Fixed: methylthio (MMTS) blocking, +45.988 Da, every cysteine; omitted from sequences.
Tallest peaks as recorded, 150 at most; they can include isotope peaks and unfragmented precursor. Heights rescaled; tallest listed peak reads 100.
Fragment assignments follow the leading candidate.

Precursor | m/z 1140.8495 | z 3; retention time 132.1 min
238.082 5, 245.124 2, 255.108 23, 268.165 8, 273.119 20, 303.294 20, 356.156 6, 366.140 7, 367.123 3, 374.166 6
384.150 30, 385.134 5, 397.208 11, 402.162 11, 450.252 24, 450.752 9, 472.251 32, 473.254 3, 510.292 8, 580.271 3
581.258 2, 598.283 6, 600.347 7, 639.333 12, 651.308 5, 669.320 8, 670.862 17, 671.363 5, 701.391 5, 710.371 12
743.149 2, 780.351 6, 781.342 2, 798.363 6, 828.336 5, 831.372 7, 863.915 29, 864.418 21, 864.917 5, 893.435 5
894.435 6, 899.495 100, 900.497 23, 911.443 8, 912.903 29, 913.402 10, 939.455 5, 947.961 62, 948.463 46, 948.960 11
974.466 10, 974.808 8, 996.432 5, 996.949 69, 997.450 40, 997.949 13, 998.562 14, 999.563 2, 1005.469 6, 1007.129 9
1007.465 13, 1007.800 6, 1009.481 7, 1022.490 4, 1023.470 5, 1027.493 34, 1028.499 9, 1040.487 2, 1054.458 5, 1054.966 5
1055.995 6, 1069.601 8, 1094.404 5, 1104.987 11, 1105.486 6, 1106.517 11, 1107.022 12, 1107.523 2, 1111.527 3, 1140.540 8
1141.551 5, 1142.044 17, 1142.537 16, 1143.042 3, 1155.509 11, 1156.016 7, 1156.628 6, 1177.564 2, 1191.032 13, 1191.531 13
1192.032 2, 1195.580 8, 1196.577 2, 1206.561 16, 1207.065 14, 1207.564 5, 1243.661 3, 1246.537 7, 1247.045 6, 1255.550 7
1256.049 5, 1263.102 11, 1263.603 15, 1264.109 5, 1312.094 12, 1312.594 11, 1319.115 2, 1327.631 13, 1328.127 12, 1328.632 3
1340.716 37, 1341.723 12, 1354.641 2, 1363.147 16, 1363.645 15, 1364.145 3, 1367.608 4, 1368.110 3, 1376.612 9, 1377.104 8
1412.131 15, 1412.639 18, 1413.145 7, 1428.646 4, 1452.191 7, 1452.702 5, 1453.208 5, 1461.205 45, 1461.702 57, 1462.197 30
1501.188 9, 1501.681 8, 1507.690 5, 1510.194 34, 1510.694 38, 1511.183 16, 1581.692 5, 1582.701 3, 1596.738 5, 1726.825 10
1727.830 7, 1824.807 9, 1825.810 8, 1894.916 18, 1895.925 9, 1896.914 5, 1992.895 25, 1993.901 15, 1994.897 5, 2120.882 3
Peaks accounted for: 245.124 -> a3+; 255.108 -> b3-H2O+; 268.165 -> internal PVA; 273.119 -> b3+; 374.166 -> a4+; 384.150 -> b4-H2O+; 385.134 -> b4-NH3+; 397.208 -> internal EPVA; 402.162 -> b4+; 450.252 -> y8++; 450.752 -> y8++ M+1; 472.251 -> y4+; 473.254 -> y4+ M+1; 510.292 -> internal PVAEL; 580.271 -> b6-H2O+; 581.258 -> b6-NH3+; 598.283 -> b6+; 600.347 -> y5+; 639.333 -> internal PVAELE; 651.308 -> b7-H2O+; 669.320 -> b7+; 670.862 -> y13++; 671.363 -> y13++ M+1; 701.391 -> y6+; 780.351 -> b8-H2O+; 781.342 -> b8-NH3+; 798.363 -> b8+; 863.915 -> y17-H3PO4++; 864.418 -> y17-H3PO4++ M+1; 864.917 -> y17-H3PO4++ M+2; 893.435 -> b9-H2O+; 899.495 -> y8+; 900.497 -> y8+ M+1; 911.443 -> b9+; 912.903 -> y17++; 913.402 -> y17++ M+1; 947.961 -> y19-H3PO4++; 948.463 -> y19-H3PO4++ M+1; 948.960 -> y19-H3PO4++ M+2; 996.949 -> y19++; 997.450 -> y19++ M+1; 997.949 -> y19++ M+2; 998.562 -> y9+; 999.563 -> y9+ M+1; 1005.469 -> y20-H3PO4++; 1023.470 -> b10-NH3+; 1040.487 -> b10+; 1054.458 -> y20++; 1054.966 -> y20++ M+1; 1055.995 -> y21-H3PO4++; 1069.601 -> y10+; 1104.987 -> y21++; 1105.486 -> y21++ M+1; 1106.517 -> y22-H3PO4++; 1107.022 -> y22-H3PO4++ M+1; 1107.523 -> y22-H3PO4++ M+2; 1111.527 -> b11+; 1155.509 -> y22++; 1156.016 -> y22++ M+1; 1156.628 -> y11+; 1191.032 -> y23++; 1191.531 -> y23++ M+1; 1192.032 -> y23++ M+2; 1206.561 -> y24-H3PO4++; 1207.065 -> y24-H3PO4++ M+1; 1207.564 -> y24-H3PO4++ M+2; 1243.661 -> y12+; 1246.537 -> y24-H2O++; 1247.045 -> y24-H2O++ M+1; 1255.550 -> y24++; 1256.049 -> y24++ M+1; 1263.102 -> y25-H3PO4++; 1263.603 -> y25-H3PO4++ M+1; 1264.109 -> y25-H3PO4++ M+2; 1312.094 -> y25++; 1312.594 -> y25++ M+1; 1327.631 -> y26-H3PO4++; 1328.127 -> y26-H3PO4++ M+1; 1328.632 -> y26-H3PO4++ M+2; 1340.716 -> y13+; 1341.723 -> y13+ M+1; 1363.147 -> y27-H3PO4++; 1363.645 -> y27-H3PO4++ M+1; 1364.145 -> y27-H3PO4++ M+2; 1367.608 -> y26-H2O++; 1368.110 -> y26-H2O++ M+1; 1376.612 -> y26++; 1377.104 -> y26++ M+1; 1412.131 -> y27++; 1412.639 -> y27++ M+1; 1413.145 -> y27++ M+2; 1428.646 -> b14+; 1461.205 -> y29-H3PO4++; 1461.702 -> y29-H3PO4++ M+1; 1462.197 -> y29-H3PO4++ M+2; 1501.188 -> y29-H2O++; 1501.681 -> y29-H2O++ M+1; 1510.194 -> y29++; 1510.694 -> y29++ M+1; 1511.183 -> y29++ M+2; 1596.738 -> b16+; 1726.825 -> y17-H3PO4+; 1727.830 -> y17-H3PO4+ M+1; 1824.807 -> y17+; 1825.810 -> y17+ M+1; 1894.916 -> y19-H3PO4+; 1895.925 -> y19-H3PO4+ M+1; 1896.914 -> y19-H3PO4+ M+2; 1992.895 -> y19+; 1993.901 -> y19+ M+1; 1994.897 -> y19+ M+2
Plausible peptides:
1. GNTEPVAELEATTDPAPCAS(ph)PSSAVPTTKPAER, 98%
Error: +0.1 ppm
Share of listed intensity explained: 84%
Bonds covered: 21 of 32
Protein: Nuclear receptor corepressor 1 (Ncor1, Q60974)
Location: 760-792
Protein's organism: Mus musculus
Order taken from the database: G1-T3, P5-V6, P15-A16, P17-S20, P26-T27, P30-R33

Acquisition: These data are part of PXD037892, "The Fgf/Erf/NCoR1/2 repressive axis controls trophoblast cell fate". Taxon: Mus musculus. The study asks how Fgf/Erk signalling inhibition in mouse trophoblast stem cells turns the repressor Erf into a partner of the NCoR1/2 co-repressor complex to drive differentiation. Flag-tagged Erf or Tbl1x was pulled down from nuclear extracts of PD0325901-treated cells and interactors were identified by mass spectrometry. These two runs are Tbl1x-3xFlag pull-downs after PD treatment. Digestion of the proteins employed trypsin. Precursor fragmentation: HCD.